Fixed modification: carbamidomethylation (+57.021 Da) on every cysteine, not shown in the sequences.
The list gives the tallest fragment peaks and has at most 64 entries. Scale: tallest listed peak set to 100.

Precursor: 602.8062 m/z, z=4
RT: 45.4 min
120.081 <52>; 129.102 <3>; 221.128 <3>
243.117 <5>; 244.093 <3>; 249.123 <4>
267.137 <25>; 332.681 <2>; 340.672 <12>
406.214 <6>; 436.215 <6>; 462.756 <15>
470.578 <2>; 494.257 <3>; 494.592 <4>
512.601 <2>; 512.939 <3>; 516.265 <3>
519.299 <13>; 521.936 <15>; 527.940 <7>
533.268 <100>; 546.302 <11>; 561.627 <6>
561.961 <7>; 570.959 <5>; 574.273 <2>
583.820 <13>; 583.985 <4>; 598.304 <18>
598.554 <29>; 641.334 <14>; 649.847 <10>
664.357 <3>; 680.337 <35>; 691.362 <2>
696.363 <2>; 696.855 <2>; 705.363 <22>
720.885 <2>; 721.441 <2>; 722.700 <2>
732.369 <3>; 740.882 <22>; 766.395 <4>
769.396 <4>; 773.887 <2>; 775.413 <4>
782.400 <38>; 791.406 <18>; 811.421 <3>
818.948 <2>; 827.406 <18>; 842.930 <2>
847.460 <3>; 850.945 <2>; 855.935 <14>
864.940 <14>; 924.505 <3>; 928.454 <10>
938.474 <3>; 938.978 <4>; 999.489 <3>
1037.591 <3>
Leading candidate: HRQELFLIEDQATFFPSSSR
ID confidence: 99%
PTMs: none
Theoretical neutral mass: 2407.1921 Da
Intensity explained: 83%
Observed mass: 2407.196 Da
Explained peaks:
533.268,y5
120.081,F immonium
782.400,b13-H2O(2+)
680.337,y6
598.554,parent-NH3(4+)
267.137,y5(2+)
740.882,b12(2+)
705.363,b11(2+)
827.406,y7
791.406,b13(2+)
598.304,parent-H2O(4+)
462.756,b7(2+)
864.940,b14(2+)
641.334,b10(2+)
855.935,b14-H2O(2+)
519.299,b8(2+)
583.820,b9(2+)
340.672,y6(2+)
928.454,y8
527.940,b13(3+)
406.214,b6(2+)
436.215,y4
938.978,b15(2+) iso1
494.592,b12(3+) iso1
249.123,internal-TF
924.505,b7
938.474,b15(2+)
811.421,b6
732.369,b12-NH3(2+)
494.257,b12(3+)
221.128,internal-TF-CO
664.357,b5
1037.591,b8
244.093,internal-DQ
999.489,y9
332.681,b5(2+)
470.578,b11(3+)
696.363,b11-H2O(2+)
696.855,b11-NH3(2+)

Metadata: Experimental condition: run type: standard. Ion dissociation was performed by HCD. Material: synthetic peptides.